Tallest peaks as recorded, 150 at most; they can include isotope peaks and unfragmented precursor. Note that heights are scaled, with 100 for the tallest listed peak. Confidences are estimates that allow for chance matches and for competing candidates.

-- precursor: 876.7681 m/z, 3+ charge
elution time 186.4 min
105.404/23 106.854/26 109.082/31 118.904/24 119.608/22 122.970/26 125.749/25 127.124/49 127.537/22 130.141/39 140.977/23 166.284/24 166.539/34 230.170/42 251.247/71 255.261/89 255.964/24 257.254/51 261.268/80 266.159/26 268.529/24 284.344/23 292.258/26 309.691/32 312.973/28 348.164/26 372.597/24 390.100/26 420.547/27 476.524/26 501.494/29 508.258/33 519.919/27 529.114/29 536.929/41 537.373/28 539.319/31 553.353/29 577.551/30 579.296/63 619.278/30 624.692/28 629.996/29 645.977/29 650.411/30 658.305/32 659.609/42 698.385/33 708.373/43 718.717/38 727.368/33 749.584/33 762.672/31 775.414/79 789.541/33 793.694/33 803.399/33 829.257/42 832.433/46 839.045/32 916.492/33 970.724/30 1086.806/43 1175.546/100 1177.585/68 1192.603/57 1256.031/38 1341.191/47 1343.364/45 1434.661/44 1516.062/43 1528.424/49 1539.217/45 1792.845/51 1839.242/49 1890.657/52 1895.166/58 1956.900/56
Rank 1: (+229.16)-YDAPVGNNDYINFLALSQNDR
Estimated confidence: highly likely
Modifications: a TMT 6/10/11-plex tag on the N-terminus
Chemical formula: C113[13C]4H175N30[15N]O38
Calculated monoisotopic mass: 2627.2819 Da
Error: +0.2 ppm
Matched intensity: 23%
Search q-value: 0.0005
Neutral mass: 2627.282 Da
Identified fragments: 127.124 reporter ion, 130.141 reporter ion, 230.170 cleaved tag, 508.258 b2+, 579.296 b3+, 619.278 y5+, 727.368 y12++, 775.414 b5+, 803.399 y7+, 832.433 b6+, 916.492 y8+, 1175.546 b9+, 1177.585 y10+, 1434.661 b11-NH3+

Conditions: Sampled organism(s): Mytilus galloprovincialis. Sample details: run type: fraction series; material: gills; mixed conditions: control, solvent control (acetone) and TDCPP 10 µg/L at 7 and 28 days; extract: high pH reversed-phase peptide fraction; fraction: fraction 4. Protease for the digest: trypsin. Source instrument: LTQ Orbitrap Elite.